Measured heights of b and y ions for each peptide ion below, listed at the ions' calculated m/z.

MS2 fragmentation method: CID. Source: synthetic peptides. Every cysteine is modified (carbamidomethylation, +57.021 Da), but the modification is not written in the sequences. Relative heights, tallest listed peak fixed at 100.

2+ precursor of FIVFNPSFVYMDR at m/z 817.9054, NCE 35
261.160 / 7 = b2
360.228 / 8 = b3
421.186 / 4 = y3
507.297 / 7 = b4
564.761 / 5 = y9 2+
584.250 / 17 = y4
621.340 / 22 = b5
638.295 / 5 = y10 2+
683.318 / 16 = y5
687.829 / 20 = y11 2+
718.392 / 7 = b6
744.371 / 4 = y12 2+
805.424 / 8 = b7
830.387 / 10 = y6
917.419 / 7 = y7
952.493 / 5 = b8
1014.471 / 100 = y8
1051.561 / 5 = b9
1128.514 / 35 = y9
1214.625 / 2 = b10
1275.583 / 30 = y10
1345.665 / 1 = b11
1374.651 / 14 = y11
1460.692 / 2 = b12
1487.735 / 2 = y12

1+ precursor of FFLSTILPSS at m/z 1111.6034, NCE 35
403.219 / 7 = y4
408.228 / 11 = b3
495.260 / 2 = b4
516.303 / 2 = y5
596.308 / 4 = b5
617.350 / 2 = y6
704.383 / 4 = y7
709.392 / 55 = b6
817.467 / 4 = y8
822.476 / 100 = b7
919.529 / 5 = b8
1006.561 / 16 = b9

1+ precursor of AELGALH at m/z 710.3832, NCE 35
269.161 / 24 = y2
314.171 / 7 = b3
340.198 / 6 = y3
371.193 / 3 = b4
397.219 / 19 = y4
442.230 / 39 = b5
510.303 / 100 = y5
555.314 / 56 = b6
639.346 / 2 = y6

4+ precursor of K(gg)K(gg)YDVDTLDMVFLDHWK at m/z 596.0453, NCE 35
216.787 / 2 = b3 3+
233.459 / 2 = y5 3+
235.629 / 2 = y3 2+
243.145 / 3 = b2 2+
288.152 / 2 = b5 3+
324.677 / 6 = b3 2+
333.192 / 7 = y2
349.685 / 7 = y5 2+
359.185 / 2 = y8 3+
360.177 / 3 = b7 3+
382.190 / 24 = b4 2+
423.219 / 18 = y6 2+
431.725 / 36 = b5 2+
435.222 / 2 = y10 3+
468.904 / 7 = y11 3+
470.251 / 8 = y3
472.753 / 7 = y7 2+
485.283 / 14 = b2
489.238 / 29 = b6 2+
507.247 / 4 = y12 3+
512.917 / 2 = b11 3+
538.273 / 10 = y8 2+
539.762 / 17 = b7 2+
561.940 / 4 = b12 3+
578.612 / 9 = y14 3+
585.278 / 16 = y4
632.966 / 4 = y15 3+
637.977 / 2 = b14 3+
648.346 / 11 = b3
652.329 / 45 = y10 2+
653.817 / 11 = b9 2+
683.663 / 4 = b15 3+
698.362 / 14 = y5
702.853 / 55 = y11 2+
713.679 / 6 = y16 3+
719.338 / 19 = b10 2+
745.690 / 8 = b16 3+
760.366 / 100 = y12 2+
763.373 / 36 = b4
768.872 / 11 = b11 2+
809.900 / 28 = y13 2+
842.406 / 6 = b12 2+
845.430 / 18 = y6
862.442 / 7 = b5
867.414 / 9 = y14 2+
944.499 / 4 = y7
948.945 / 7 = y15 2+
956.461 / 2 = b14 2+
977.469 / 2 = b6
1075.539 / 1 = y8
1078.516 / 2 = b7

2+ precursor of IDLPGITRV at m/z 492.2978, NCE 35
229.118 / 12 = b2
274.187 / 2 = y2
321.700 / 23 = y6 2+
342.202 / 34 = b3
375.235 / 22 = y3
378.242 / 47 = y7 2+
433.758 / 31 = b8 2+
435.756 / 2 = y8 2+
439.255 / 3 = b4
545.341 / 9 = y5
609.361 / 5 = b6
642.393 / 100 = y6
710.408 / 1 = b7
755.477 / 10 = y7
866.509 / 3 = b8
870.504 / 2 = y8

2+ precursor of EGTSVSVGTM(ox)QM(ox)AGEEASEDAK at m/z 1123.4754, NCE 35
462.219 / 5 = y4
549.251 / 18 = y5
561.251 / 6 = b6
577.237 / 3 = y11 2+
620.289 / 17 = y6
660.320 / 3 = b7
749.331 / 15 = y7
765.308 / 4 = y14 2+
793.819 / 12 = y15 2+
818.389 / 3 = b9
843.353 / 16 = y16 2+
878.374 / 15 = y8
886.869 / 41 = y17 2+
935.395 / 23 = y9
936.404 / 31 = y18 2+
965.424 / 7 = b10
979.919 / 9 = y19 2+
1006.432 / 28 = y10
1030.443 / 9 = y20 2+
1058.954 / 5 = y21 2+
1093.483 / 7 = b11
1153.468 / 15 = y11
1240.518 / 5 = b12
1281.526 / 14 = y12
1311.556 / 5 = b13
1428.562 / 16 = y13
1497.620 / 4 = b15
1529.609 / 12 = y14
1586.631 / 100 = y15
1626.662 / 7 = b16
1685.699 / 13 = y16
1697.699 / 6 = b17
1772.731 / 35 = y17
1784.731 / 1 = b18
1913.774 / 3 = b19

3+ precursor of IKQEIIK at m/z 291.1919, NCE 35
130.602 / 3 = y2 2+
147.113 / 4 = y1
187.144 / 1 = y3 2+
242.186 / 4 = b2
250.147 / 4 = b4 2+
260.197 / 18 = y2
306.689 / 12 = b5 2+
315.695 / 3 = y5 2+
363.231 / 2 = b6 2+
370.245 / 4 = b3
373.281 / 6 = y3
379.742 / 100 = y6 2+
499.287 / 3 = b4

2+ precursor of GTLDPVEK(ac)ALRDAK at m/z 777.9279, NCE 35
218.150 / 1 = y2
333.177 / 2 = y3
387.187 / 2 = b4
484.240 / 1 = b5
489.278 / 5 = y4
533.793 / 2 = b10 2+
536.311 / 1 = y9 2+
583.309 / 2 = b6
584.838 / 100 = y10 2+
602.362 / 5 = y5
611.843 / 1 = b11 2+
642.351 / 8 = y11 2+
669.357 / 2 = b12 2+
673.399 / 6 = y6
698.893 / 8 = y12 2+
704.875 / 3 = b13 2+
712.351 / 7 = b7
749.417 / 6 = y13 2+
843.505 / 8 = y7
882.457 / 3 = b8
953.494 / 2 = b9
972.547 / 7 = y8
1066.578 / 3 = b10
1071.616 / 2 = y9
1168.668 / 21 = y10
1222.679 / 5 = b11
1283.695 / 3 = y11
1337.706 / 27 = b12
1408.743 / 8 = b13

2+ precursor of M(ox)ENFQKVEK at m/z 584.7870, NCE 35
277.085 / 31 = b2
316.192 / 2 = y5 2+
375.224 / 8 = y3
389.727 / 3 = y6 2+
397.679 / 1 = b6 2+
446.748 / 5 = y7 2+
503.319 / 4 = y4
511.269 / 6 = y8 2+
538.197 / 2 = b4
631.377 / 2 = y5
666.255 / 1 = b5
778.446 / 2 = y6
892.489 / 100 = y7
893.419 / 31 = b7
1021.531 / 10 = y8
1022.461 / 34 = b8